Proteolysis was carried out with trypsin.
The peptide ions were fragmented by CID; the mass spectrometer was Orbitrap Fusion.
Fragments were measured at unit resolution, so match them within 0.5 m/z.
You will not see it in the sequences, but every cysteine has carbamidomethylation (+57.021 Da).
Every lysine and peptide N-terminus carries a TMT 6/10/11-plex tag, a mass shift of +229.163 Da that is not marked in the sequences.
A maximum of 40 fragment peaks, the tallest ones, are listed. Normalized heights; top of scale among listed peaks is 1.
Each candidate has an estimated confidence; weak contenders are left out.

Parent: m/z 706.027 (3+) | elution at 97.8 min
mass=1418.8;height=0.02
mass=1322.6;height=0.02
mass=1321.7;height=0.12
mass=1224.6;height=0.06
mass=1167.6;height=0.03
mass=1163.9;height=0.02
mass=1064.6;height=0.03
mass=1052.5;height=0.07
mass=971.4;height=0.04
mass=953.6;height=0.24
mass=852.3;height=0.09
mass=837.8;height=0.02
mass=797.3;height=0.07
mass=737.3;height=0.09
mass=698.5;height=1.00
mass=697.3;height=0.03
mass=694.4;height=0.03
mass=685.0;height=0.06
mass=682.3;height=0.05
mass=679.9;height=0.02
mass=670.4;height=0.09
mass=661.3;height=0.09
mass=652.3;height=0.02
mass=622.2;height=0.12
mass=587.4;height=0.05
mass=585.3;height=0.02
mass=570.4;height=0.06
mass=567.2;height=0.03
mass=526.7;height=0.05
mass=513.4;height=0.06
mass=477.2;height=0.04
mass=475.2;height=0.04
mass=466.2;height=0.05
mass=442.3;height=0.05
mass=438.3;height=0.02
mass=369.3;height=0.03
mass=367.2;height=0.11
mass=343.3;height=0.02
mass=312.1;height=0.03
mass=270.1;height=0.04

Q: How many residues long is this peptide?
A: A total of 17 residues.

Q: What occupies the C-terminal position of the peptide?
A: It is arginine (R).

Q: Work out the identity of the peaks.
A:
- y_3, 475.2
- y_4, 622.2
- y_5, 737.3
- y_5++, 369.3
- y_6, 852.3
- y_7, 953.6
- y_7++, 477.2
- y_8, 1052.5
- y_8++, 526.7
- y_9, 1167.6
- y_10, 1224.6
- y_11, 1321.7
- y_11++, 661.3
- y_12, 1418.8
- b_1, 343.3
- b_2, 442.3
- b_3, 513.4
- b_4, 570.4
- b_5, 698.5
- b_9, 1064.6
- b_16++, 971.4
- y_11-H2O++, 652.3
- a_5, 670.4
- y_11 isotope, 1322.6

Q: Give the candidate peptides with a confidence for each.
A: IVAGQPPGDVTDDFYHR (0.99)

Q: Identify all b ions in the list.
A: b1, b2, b3, b4, b5, b9 and b16.

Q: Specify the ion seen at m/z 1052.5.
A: The peak at m/z 1052.5 comes from y_8, that is, the last 8 residues (VTDDFYHR), charge 1+.